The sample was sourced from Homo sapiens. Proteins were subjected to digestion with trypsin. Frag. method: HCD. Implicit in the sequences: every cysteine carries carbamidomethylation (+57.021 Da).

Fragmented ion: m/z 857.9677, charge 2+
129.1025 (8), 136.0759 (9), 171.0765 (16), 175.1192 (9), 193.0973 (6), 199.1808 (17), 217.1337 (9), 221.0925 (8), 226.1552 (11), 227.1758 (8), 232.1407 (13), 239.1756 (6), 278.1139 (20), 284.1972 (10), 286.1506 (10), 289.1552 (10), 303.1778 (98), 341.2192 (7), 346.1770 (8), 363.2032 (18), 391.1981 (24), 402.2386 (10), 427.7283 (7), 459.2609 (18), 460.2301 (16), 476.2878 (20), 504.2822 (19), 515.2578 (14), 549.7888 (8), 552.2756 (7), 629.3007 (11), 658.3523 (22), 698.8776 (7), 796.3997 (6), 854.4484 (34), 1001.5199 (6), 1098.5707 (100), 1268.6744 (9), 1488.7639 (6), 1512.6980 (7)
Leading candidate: IIGYGLPFPKNPDQR (0.99)
Elemental formula: C80H123N21O21 | Error: +0.4 ppm | Share of listed intensity explained: 72% | Bonds covered: 11 of 14 | Protein match: DnaJ homolog subfamily B member 4 (DNAJB4, Q9UDY4) | Residues: 293-307 | Species: Homo sapiens | Observed mass: 1713.921 Da | Order taken from the database: P9-K10, P12-D13
Identified fragments:
  175.1192 y1 +R
  303.1778 y2 +Q
  515.2578 y4 +PD
  629.3007 y5 +N
  854.4484 y7 +PK
  427.7283 y7++
  1001.5199 y8 +F
  1098.5707 y9 +P
  549.7888 y9++
  1268.6744 y11 +GL
  1488.7639 y13 +GY
  227.1758 b2 +II
  284.1972 b3 +G
  504.2822 b5 +YG
  286.1506 y2-NH3
  199.1808 a2
  476.2878 a5
  193.0973 int GY-CO
  221.0925 int GY
  226.1552 int PK
  278.1139 int GYG
  391.1981 int IGYG
  552.2756 int PKNPD
  136.0759 immonium Y